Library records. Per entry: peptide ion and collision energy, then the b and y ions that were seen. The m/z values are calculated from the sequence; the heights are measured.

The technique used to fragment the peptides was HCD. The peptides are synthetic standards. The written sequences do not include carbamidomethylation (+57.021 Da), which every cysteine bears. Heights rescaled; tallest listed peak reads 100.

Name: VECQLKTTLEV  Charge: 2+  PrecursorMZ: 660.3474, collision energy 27
118.09 18 y1
229.12 100 b2
247.13 12 y2
389.15 12 b3
517.21 13 b4
546.29 12 y9^2
630.29 14 b5
690.40 12 y6
803.49 14 y7
960.48 22 b8
1073.57 27 b9
1091.58 21 y9
1202.61 12 b10

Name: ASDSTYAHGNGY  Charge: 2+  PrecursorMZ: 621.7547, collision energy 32
159.08 68 b2
182.08 38 y1
239.10 28 y2
274.10 26 b3
353.15 2 y3
361.14 15 b4
410.17 3 y4
417.17 2 b8^2
441.69 1 y8^2
462.18 5 b5
547.23 100 y5
618.26 63 y6
625.25 3 b6
696.28 2 b7
781.33 64 y7
833.34 6 b8
882.37 52 y8
890.36 4 b9
969.41 59 y9
1004.41 11 b10
1061.43 9 b11
1084.43 59 y10
1171.47 16 y11

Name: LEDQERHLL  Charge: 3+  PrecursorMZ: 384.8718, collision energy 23
132.10 12 y1
243.13 5 b2
245.19 5 y2
382.24 2 y3
398.23 7 y6^2
454.71 16 b7^2
455.74 40 y7^2
511.26 25 b8^2
520.26 100 y8^2
538.35 2 y4
667.39 2 y5
771.36 2 b6
908.42 3 b7

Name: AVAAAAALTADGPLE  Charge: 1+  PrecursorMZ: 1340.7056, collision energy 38
171.11 22 b2
242.15 72 b3
313.19 49 b4
358.20 34 y3
384.22 72 b5
455.26 100 b6
526.30 42 b7

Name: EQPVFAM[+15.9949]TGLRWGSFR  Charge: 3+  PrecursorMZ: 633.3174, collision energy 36
175.12 45 y1
258.11 33 b2
322.19 4 y2
466.24 7 y4
489.77 29 y8^2
540.29 21 y9^2
613.81 13 y10^2
649.33 38 y11^2
652.32 15 y5
722.86 100 y12^2
772.40 40 y13^2
820.92 61 y14^2

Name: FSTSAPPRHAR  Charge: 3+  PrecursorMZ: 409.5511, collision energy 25
175.12 2 y1
235.11 10 b2
246.16 1 y2
318.69 1 y5^2
367.21 10 y6^2
383.21 1 y3
402.73 9 y7^2
446.25 32 y8^2
496.77 100 y9^2
540.29 80 y10^2
636.37 1 y5
733.42 1 y6

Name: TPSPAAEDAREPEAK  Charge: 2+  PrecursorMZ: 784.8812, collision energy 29
147.11 7 y1
199.11 29 b2
218.15 25 y2
286.14 15 b3
383.19 2 b4
444.25 18 y4
454.23 5 b5
525.27 6 b6
558.27 2 y10^2
573.29 2 y5
593.79 2 y11^2
642.31 100 y12^2
654.31 6 b7
676.31 9 b13^2
685.83 89 y13^2
711.83 13 b14^2
729.39 3 y6
734.36 40 y14^2
769.34 15 b8
800.43 29 y7
840.37 4 b9
915.45 11 y8
996.47 4 b10
1044.50 15 y9
1115.53 15 y10
1125.52 16 b11
1186.57 10 y11
1283.62 34 y12
1351.61 12 b13
1370.65 22 y13
1422.65 5 b14

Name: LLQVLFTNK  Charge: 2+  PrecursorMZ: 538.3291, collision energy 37
147.11 100 y1
227.18 62 b2
261.16 68 y2
362.20 96 y3
509.27 90 y4
622.36 50 y5
721.42 58 y6
849.48 25 y7

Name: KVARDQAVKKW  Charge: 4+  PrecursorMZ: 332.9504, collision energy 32
205.10 21 y1
228.17 14 b2
231.15 3 y3^2
280.68 8 y4^2
285.67 29 b5^2
333.19 100 y2
349.70 8 b6^2
367.88 5 y9^3
380.23 4 y6^2
400.90 10 y10^3
461.29 54 y3
498.80 6 b9^2
551.31 35 y9^2
560.36 9 y4
631.39 4 y5
698.39 9 b6
769.43 72 b7
868.50 20 b8

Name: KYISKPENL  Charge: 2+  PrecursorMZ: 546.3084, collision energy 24
246.14 7 y2
292.17 18 b2
405.25 17 b3
423.74 3 b7^2
472.24 38 y4
480.76 11 b8^2
492.28 7 b4
600.34 6 y5
620.38 15 b5
687.37 32 y6
800.45 68 y7
846.47 9 b7
963.51 100 y8

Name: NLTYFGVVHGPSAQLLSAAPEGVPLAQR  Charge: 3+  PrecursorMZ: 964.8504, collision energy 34
175.12 5 y1
228.13 17 b2
329.18 9 b3
374.21 3 y3
483.77 7 y9^2
584.35 33 y5
639.31 2 b5
683.42 2 y6
736.37 2 b14^2
740.44 20 y7
792.91 2 b15^2
869.48 6 y8
966.54 100 y9
1031.53 2 b9
1037.57 19 y10
1088.55 2 b10
1108.61 8 y11
1195.64 16 y12
1308.73 5 y13
1343.67 2 b13
1471.73 2 b14
1584.82 2 b15